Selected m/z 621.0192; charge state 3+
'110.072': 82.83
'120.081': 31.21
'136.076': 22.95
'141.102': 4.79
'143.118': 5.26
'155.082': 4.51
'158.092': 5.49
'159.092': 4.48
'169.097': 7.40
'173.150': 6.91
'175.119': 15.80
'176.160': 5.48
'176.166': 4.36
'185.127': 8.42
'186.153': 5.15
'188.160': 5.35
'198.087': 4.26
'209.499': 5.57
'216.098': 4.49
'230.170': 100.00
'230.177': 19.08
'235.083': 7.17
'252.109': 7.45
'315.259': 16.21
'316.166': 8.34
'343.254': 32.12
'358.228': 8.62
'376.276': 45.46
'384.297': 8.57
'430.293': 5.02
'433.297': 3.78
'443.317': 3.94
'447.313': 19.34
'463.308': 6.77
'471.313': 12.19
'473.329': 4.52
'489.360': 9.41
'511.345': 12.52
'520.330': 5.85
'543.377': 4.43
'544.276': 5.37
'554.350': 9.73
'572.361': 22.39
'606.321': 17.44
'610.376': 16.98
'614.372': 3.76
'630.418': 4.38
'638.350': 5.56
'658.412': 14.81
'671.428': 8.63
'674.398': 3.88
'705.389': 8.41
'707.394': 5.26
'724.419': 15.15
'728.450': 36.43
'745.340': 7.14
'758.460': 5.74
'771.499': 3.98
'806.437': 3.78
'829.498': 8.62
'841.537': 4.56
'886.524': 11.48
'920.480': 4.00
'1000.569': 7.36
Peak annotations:
y(1) +K(+229.16): 376.276
y(2) +A: 447.313
y(3) +Y: 610.376
y(4) +N: 724.419
b(1) +(+229.16)-L: 343.254
b(3) +PA: 511.345
b(4) +F: 658.412
b(5) +L: 771.499
b(6) +D: 886.524
b(7) +N: 1000.569
y(4)-NH3: 707.394
a(1): 315.259
a(4): 630.418
internal-PA-CO: 141.102
internal-PA: 169.097
internal-NH: 252.109
internal-PAF: 316.166
internal-PAFLD: 544.276
imm(H): 110.072
imm(F): 120.081
imm(Y): 136.076
cleaved tag: 230.170
Likeliest peptide: (+229.16)-LPAFLDNHNYAK(+229.16) 0.99
Modified residues: a TMT 6/10/11-plex tag on the N-terminus and a TMT 6/10/11-plex tag on K12 | Share of listed intensity explained: 59% | Backbone bonds with an ion: 10 of 11 | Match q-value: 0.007 | Source protein: Ubiquitin carboxyl-terminal hydrolase BAP1 (BAP1, Q92560) | Taxon: Homo sapiens | Neutral mass: 1860.036 Da | Order not shown by the fragments: P2-A3

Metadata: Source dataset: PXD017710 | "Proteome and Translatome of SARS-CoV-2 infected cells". Derived from Homo sapiens. The sample: run type: fraction series; material: cells; fraction: 7. Peptides were produced with trypsin as the protease. Tandem mass spectra were obtained on Q Exactive HF by means of HCD fragmentation.